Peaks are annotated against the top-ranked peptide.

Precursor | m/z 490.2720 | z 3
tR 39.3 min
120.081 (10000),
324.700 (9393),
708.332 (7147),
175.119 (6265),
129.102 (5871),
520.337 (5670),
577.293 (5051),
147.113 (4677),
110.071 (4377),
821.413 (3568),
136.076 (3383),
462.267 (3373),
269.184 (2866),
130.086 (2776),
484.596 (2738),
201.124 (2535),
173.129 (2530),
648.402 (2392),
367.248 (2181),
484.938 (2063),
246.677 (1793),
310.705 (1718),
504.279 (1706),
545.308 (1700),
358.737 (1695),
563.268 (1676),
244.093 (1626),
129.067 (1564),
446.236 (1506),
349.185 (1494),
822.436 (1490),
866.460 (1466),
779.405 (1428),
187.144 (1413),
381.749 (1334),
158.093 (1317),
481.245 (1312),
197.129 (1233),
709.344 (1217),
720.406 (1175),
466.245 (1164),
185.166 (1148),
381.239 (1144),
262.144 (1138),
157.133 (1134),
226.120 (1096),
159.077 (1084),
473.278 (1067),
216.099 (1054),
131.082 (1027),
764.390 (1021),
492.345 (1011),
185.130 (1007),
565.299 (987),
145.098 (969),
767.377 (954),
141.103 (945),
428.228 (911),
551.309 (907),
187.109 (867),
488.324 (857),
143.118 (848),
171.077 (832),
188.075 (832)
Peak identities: 324.700: b5^2+, 708.332: y6, 175.119: y1, 520.337: b4, 577.293: y5, 110.071: H immonium, 821.413: y7, 462.267: y4, 484.596: parent-17^3+, 648.402: b5, 504.279: b8^2+, 349.185: y3, 158.093: y1-17, 466.245: y8-18^2+, 381.239: b6^2+
Best hit: LRLHQLMDLSSR
Conf.: 99%
Close rivals: nothing close
Chemical formula: C62H109N21O18S | Calculated monoisotopic mass: 1467.7980 Da | Error: -2.6 ppm | Matched intensity: 40% | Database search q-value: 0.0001 | Protein's organism: Mus musculus | Neutral mass: 1467.794 Da | Residues the ladder does not order: L1-H4

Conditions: The study covers Homo sapiens and Mus musculus. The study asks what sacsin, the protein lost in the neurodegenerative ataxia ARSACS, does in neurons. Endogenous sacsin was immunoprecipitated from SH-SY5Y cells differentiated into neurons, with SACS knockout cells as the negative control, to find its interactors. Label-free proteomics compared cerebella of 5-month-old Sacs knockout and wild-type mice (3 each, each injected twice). Experimental condition: strain: C57BL/6; material: cerebellum; genotype: Sacs knockout; extract: whole tissue lysate (8 M urea); method: Orbitrap Exploris 480. Cleaved with trypsin. The fragments were produced by HCD.